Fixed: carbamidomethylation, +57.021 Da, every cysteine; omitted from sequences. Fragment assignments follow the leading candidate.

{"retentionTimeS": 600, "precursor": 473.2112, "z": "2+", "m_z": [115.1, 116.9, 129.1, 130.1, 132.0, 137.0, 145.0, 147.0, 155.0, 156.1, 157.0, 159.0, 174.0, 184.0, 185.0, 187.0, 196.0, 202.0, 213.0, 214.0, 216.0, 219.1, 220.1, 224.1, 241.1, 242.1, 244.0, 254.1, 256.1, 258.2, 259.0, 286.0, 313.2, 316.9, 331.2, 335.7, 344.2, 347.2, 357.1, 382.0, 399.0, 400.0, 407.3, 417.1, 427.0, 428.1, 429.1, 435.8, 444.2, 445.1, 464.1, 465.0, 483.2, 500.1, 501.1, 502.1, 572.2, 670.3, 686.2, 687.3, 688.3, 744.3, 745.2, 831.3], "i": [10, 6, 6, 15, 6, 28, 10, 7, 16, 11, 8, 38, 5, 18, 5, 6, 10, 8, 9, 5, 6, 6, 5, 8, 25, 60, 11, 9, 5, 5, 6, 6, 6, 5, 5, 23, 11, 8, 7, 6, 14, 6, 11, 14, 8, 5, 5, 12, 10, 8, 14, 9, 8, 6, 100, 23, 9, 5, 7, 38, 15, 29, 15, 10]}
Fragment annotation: y1 +K[Label:13C(6)15N(2)] = 155.0, y2 +S = 242.1, y3 +D = 357.1, y4 +S = 444.2, y5 +G = 501.1, y6 +W = 687.3, y6++ = 344.2, y7 +G = 744.3, y8 +S = 831.3, b2 +GG = 115.1, b3 +S = 202.0, b4 +G = 259.0, y1-H2O = 137.0, y2-H2O = 224.1, y5-H2O = 483.2, y6-NH3 = 670.3, b3-H2O = 184.0, b4-H2O = 241.1, b8-H2O = 686.2, a3 = 174.0, a5 = 417.1, b5-H2O or y4-NH3 = 427.0, p-H2O++ = 464.1, imm(W) = 159.0, y6 isotope = 688.3, y7 isotope = 745.2
Proposed peptide: GGSGWGSDSK[Label:13C(6)15N(2)]
Confidence: 0.99
Modified residues: a heavy SILAC label on K10 | Formula: C32[13C]6H56N10[15N]2O16 | Mass error: -0.1 ppm | Explained intensity: 62% | Bond coverage: 8 of 9 | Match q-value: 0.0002 | Protein match: ATP-dependent RNA helicase DED1 (DED1, P06634) | Location: 579-588

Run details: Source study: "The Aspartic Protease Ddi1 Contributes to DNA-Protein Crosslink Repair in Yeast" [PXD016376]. The origin of the sample is Saccharomyces cerevisiae. Conditions of this sample: material: chromatin fraction. Digestion of the proteins employed trypsin. These are HCD spectra acquired on Orbitrap Fusion. Fragment masses are of low resolution, good to about 0.5 m/z.